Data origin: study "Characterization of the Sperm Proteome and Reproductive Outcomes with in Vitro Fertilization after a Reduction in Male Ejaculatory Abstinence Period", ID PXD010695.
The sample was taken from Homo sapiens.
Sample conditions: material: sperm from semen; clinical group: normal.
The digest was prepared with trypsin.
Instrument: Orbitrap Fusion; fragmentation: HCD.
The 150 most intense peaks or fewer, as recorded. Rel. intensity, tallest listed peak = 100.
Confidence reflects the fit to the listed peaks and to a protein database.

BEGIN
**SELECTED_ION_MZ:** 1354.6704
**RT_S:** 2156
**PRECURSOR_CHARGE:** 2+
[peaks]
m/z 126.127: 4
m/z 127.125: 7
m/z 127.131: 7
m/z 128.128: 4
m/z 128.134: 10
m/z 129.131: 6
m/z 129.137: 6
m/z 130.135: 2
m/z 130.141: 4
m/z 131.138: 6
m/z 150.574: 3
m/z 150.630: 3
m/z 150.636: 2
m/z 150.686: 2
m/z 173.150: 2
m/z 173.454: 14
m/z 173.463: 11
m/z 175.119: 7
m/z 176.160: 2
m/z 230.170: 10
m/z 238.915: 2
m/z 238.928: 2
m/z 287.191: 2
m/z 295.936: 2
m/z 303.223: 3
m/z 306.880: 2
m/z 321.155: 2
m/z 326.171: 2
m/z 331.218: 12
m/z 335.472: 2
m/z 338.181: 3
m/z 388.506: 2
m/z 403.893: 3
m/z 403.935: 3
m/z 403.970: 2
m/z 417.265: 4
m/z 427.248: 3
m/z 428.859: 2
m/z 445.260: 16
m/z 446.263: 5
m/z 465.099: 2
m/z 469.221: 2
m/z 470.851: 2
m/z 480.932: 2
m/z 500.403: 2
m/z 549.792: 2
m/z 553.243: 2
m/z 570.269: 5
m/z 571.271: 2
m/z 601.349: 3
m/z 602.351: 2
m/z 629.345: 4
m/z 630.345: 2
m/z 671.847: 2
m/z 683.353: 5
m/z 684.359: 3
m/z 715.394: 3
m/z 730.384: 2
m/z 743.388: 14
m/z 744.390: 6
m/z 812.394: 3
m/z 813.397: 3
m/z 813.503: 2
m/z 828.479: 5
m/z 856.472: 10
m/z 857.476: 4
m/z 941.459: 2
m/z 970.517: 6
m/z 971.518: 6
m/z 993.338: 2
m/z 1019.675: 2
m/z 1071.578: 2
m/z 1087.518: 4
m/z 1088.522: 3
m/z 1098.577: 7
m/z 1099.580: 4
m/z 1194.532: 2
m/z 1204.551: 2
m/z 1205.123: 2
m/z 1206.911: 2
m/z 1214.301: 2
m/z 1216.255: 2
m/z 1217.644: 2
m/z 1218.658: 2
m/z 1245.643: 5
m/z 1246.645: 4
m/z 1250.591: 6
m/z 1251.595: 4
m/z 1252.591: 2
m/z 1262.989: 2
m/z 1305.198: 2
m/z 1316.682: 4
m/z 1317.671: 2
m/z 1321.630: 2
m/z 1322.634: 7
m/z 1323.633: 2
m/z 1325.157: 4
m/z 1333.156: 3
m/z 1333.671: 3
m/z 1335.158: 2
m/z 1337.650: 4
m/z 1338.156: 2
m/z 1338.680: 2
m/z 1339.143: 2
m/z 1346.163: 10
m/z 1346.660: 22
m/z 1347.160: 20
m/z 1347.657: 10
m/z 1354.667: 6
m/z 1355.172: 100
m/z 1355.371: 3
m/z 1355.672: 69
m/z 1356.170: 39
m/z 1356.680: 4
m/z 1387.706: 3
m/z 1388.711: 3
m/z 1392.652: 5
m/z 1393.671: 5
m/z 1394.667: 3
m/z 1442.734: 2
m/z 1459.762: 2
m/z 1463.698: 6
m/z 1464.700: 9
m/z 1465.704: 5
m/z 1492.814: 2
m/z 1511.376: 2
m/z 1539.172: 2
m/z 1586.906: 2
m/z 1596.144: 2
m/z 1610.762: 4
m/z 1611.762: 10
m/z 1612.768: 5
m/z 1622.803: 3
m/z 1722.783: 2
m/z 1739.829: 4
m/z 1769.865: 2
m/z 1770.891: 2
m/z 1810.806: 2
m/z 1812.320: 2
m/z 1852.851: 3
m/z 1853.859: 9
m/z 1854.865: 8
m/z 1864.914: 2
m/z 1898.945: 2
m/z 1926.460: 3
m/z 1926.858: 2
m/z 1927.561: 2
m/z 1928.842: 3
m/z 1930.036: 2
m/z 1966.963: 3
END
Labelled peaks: 126.127 is tag reporter, 127.125 is tag reporter, 127.131 is tag reporter, 128.128 is tag reporter, 128.134 is tag reporter, 129.131 is tag reporter, 129.137 is tag reporter, 130.135 is tag reporter, 130.141 is tag reporter, 131.138 is tag reporter, 175.119 is y(1), 230.170 is cleaved tag, 303.223 is a(1), 321.155 is y(2)-NH3, 331.218 is b(1), 338.181 is y(2), 417.265 is a(2), 427.248 is b(2)-H2O, 445.260 is b(2), 446.263 is b(2) M+1, 469.221 is y(3), 553.243 is y(4)-NH3, 570.269 is y(4), 571.271 is y(4) M+1, 601.349 is a(4), 602.351 is a(4) M+1, 629.345 is b(4), 630.345 is b(4) M+1, 683.353 is y(5), 684.359 is y(5) M+1, 715.394 is a(5), 743.388 is b(5), 744.390 is b(5) M+1, 812.394 is y(6), 828.479 is a(6), 856.472 is b(6), 857.476 is b(6) M+1, 970.517 is b(7), 971.518 is b(7) M+1, 1087.518 is y(8), 1088.522 is y(8) M+1, 1098.577 is b(8), 1099.580 is b(8) M+1, 1217.644 is a(9), 1218.658 is a(9) M+1, 1245.643 is b(9), 1246.645 is b(9) M+1, 1250.591 is y(9), 1251.595 is y(9) M+1, 1252.591 is y(9) M+2, 1316.682 is b(10), 1321.630 is y(10), 1346.163 is precursor-NH3++, 1346.660 is precursor-NH3++ M+1, 1347.160 is precursor-NH3++ M+2, 1347.657 is precursor-NH3++ M+3, 1354.667 is precursor++, 1387.706 is b(11), 1388.711 is b(11) M+1, 1392.652 is y(11), 1463.698 is y(12), 1464.700 is y(12) M+1, 1465.704 is y(12) M+2, 1610.762 is y(13), 1852.851 is y(15)
First choice: (+229.16)-TNPSNINQFAAAYFQELTMYR
Confidence in the match: 99%
Could also be: none in contention
Molecular formula: C119[13C]4H183N30[15N]O36S
Theoretical neutral mass: 2707.3267 Da
Bond coverage: 18 of 20
From protein: Calcium-binding tyrosine phosphorylation-regulated protein (CABYR, O75952)
Protein positions: 28-48
Order not shown by the fragments: P3-S4, F14-Q15